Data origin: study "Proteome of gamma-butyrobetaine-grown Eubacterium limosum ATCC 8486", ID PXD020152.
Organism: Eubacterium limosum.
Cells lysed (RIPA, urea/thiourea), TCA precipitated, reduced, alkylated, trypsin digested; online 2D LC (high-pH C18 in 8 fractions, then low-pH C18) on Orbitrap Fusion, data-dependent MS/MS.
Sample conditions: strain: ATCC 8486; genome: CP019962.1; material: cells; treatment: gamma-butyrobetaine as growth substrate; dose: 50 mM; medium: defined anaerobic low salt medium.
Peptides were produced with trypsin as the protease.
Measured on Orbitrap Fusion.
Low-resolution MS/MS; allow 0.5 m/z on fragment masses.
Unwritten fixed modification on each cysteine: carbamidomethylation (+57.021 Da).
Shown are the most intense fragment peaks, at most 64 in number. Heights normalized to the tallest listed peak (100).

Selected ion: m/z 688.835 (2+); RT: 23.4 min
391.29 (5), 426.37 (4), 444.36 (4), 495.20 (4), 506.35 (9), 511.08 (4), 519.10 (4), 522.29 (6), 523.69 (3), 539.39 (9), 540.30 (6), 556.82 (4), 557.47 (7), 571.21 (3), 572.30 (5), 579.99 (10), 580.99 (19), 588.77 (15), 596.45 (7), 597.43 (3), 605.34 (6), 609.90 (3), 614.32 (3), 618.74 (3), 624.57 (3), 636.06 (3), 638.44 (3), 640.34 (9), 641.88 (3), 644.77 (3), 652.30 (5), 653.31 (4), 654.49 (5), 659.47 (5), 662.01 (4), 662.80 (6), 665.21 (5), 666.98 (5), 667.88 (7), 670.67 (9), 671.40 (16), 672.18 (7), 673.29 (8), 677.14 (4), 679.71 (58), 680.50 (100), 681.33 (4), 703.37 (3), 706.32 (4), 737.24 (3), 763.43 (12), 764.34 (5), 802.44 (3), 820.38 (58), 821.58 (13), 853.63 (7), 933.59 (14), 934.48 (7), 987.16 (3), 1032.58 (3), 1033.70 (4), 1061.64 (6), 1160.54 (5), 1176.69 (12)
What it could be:
- TVDQLGGTVDSER [secure]
Calculated monoisotopic mass: 1375.6579 Da
Bond coverage: 10 of 12
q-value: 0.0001
Neutral mass: 1375.655 Da
Order taken from the database: S11-R13
Interpreted peaks: 391.29: y3 | 426.37: b4-H2O | 444.36: b4 | 506.35: y4 | 539.39: b5-H2O | 557.47: b5 | 579.99: y11-H2O(2+) | 588.77: y11(2+) | 596.45: b6-H2O | 605.34: y5 | 614.32: b6 | 638.44: y12(2+) | 654.49: b7-NH3 | 671.40: b7 | 679.71: p-H2O(2+) | 763.43: y7 | 764.34: y7+i | 802.44: y8-H2O | 820.38: y8 | 821.58: y8+i | 933.59: y9 | 934.48: y9+i | 1061.64: y10 | 1176.69: y11